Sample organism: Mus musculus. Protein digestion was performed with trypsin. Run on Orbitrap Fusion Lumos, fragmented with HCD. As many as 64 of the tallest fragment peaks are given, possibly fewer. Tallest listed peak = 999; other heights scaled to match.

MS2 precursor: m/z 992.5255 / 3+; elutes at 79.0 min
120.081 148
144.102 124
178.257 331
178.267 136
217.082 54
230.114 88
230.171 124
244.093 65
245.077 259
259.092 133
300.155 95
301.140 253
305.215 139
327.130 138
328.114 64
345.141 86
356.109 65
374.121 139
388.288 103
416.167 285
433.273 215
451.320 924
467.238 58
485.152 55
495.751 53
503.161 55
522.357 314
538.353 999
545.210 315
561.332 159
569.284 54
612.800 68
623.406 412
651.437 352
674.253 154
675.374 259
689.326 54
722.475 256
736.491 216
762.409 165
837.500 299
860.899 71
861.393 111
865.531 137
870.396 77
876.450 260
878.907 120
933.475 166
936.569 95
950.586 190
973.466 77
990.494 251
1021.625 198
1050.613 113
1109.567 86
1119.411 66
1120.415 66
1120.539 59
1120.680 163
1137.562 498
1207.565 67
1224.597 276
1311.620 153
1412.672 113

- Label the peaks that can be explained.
  538.353 y2; 451.320 y1; 1137.562 b8; 651.437 y3; 837.500 y5; 1224.597 b9; 876.450 b5; 675.374 b3; 722.475 y4; 990.494 b7; 433.273 b1; 1021.625 y7; 950.586 y6; 933.475 b6; 762.409 b4; 561.332 b2; 1311.620 b10; 120.081 imm(F); 305.215 cleaved tag; 327.130 int. TQD-H2O; 1412.672 b11; 300.155 int. ALD; 230.114 int. TQ; 1109.567 a8; 345.141 int. TQD; 973.466 b7-NH3; 1207.565 b9-NH3; 244.093 int. QD; 1120.539 b8-NH3; 217.082 int. DT

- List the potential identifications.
  (+304.21)-QQNSNGGFSSTQDTVVALDALSK(+304.21)
Probability: 0.99

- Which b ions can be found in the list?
  b1, b2, b3, b4, b5, b6, b7, b8, b9, b10 and b11.

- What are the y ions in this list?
  y1, y2, y3, y4, y5, y6 and y7.